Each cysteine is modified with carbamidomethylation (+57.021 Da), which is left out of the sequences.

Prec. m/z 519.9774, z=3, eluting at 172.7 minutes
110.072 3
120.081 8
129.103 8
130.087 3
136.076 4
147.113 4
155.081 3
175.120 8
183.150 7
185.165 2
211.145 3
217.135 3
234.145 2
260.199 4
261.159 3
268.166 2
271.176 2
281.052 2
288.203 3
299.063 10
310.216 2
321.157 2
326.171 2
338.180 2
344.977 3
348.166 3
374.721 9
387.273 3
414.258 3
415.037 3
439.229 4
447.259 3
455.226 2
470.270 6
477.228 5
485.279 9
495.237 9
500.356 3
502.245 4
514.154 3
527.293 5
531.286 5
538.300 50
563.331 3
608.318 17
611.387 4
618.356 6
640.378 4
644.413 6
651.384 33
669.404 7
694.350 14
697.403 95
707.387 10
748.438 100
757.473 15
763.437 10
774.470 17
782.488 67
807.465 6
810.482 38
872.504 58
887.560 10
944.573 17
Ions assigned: 175.120 [y1], 338.180 [y2], 439.229 [y3], 538.300 [y4], 651.384 [y5], 748.438 [y6], 374.721 [y6^2], 470.270 [b4], 527.293 [b5], 640.378 [b6], 697.403 [b7], 810.482 [b8], 321.157 [y2-NH3], 669.404 [a7], 782.488 [a8], 183.150 [internal LP-CO], 211.145 [internal LP], 268.166 [internal GLP], 136.076 [immonium Y]
Matches:
  VRVDGLGLPIVTYR (0.99)
PTMs: none; Monoisotopic mass: 1556.9039 Da; Precursor error: +4.2 ppm; Share of listed intensity explained: 58%; Backbone bonds with an ion: 10 of 13; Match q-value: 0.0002; Stretches of unproven order: V1-D4

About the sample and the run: Organisms in this study: Homo sapiens and Toxoplasma gondii RH. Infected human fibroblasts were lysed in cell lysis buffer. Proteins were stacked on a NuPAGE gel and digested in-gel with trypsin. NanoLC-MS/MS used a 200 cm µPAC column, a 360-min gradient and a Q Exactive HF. Recorded for this sample: strain: RH AP2XII-1 mAID / AP2XI-2 mAID; material: infected human foreskin fibroblast cells; genotype: AP2XII-1 and AP2XI-2 conditional double knockdown (auxin-inducible degron); treatment: indole-3-acetic acid (AP2 depletion); time: 48 h; medium: DMEM with 10% fetal bovine serum. Digestion enzyme: trypsin. Data were collected on Q Exactive HF.